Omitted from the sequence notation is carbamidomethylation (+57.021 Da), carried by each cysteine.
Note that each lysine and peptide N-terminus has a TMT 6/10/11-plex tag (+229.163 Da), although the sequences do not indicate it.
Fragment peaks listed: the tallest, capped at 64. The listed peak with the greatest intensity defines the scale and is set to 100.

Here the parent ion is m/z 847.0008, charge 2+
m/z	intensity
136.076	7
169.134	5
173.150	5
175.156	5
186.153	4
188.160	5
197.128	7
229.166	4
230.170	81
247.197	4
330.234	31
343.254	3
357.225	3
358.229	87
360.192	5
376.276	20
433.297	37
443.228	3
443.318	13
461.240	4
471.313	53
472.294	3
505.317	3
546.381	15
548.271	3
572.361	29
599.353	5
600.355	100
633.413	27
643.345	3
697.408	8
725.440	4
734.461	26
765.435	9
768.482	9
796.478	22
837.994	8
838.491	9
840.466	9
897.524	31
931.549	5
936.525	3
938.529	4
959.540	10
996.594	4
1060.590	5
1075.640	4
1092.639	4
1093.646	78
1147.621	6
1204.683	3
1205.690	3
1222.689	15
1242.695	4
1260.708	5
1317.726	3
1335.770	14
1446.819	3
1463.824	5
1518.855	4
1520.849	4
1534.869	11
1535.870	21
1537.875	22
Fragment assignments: {"immonium Y": 136.076, "int. PV-CO": 169.134, "int. PV": 197.128, "whole tag": 230.170, "a1": 330.234, "b1": 358.229, "int. PVY": 360.192, "y1": 376.276, "y2": 433.297, "a2": 443.318, "int. PVYT": 461.240, "b2": 471.313, "y3": 546.381, "int. PVYTS": 548.271, "a3": 572.361, "b3": 600.355, "y4": 633.413, "b4": 697.408, "y5": 734.461, "a5": 768.482, "b5": 796.478, "p-H2O^2": 837.994, "p-NH3^2": 838.491, "y6": 897.524, "a6": 931.549, "b6": 959.540, "y7": 996.594, "b7": 1060.590, "y8-H2O": 1075.640, "y8": 1093.646, "b8": 1147.621, "y9-H2O": 1204.683, "y9-H2O iso1": 1205.690, "y9": 1222.689, "b9-H2O": 1242.695, "b9": 1260.708, "b10": 1317.726, "y10": 1335.770}
Top hit: QLEPVYTSLGK
Confidence in the match: confident, 99%
Modified residues: only the fixed ones
Elemental formula: C72[13C]8H131N15[15N]2O22
Theoretical neutral mass: 1691.9864 Da
Mass error: +0.4 ppm
Bond coverage: 10 of 10
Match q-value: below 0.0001
Protein: Protein disulfide-isomerase A4 (Pdia4, P38659)
Location: 558-568

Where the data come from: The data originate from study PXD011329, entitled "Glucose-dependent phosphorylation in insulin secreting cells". Organism(s): Rattus norvegicus. Recorded for this sample: strain: INS-1E; material: cell lysate; medium: Krebs-Ringer bicarbonate HEPES buffer; multiplexed conditions: high glucose 16.7 mM and low glucose 2.5 mM at 5, 30 and 60 min. enzyme=trypsin. Acquired on LTQ Orbitrap Elite.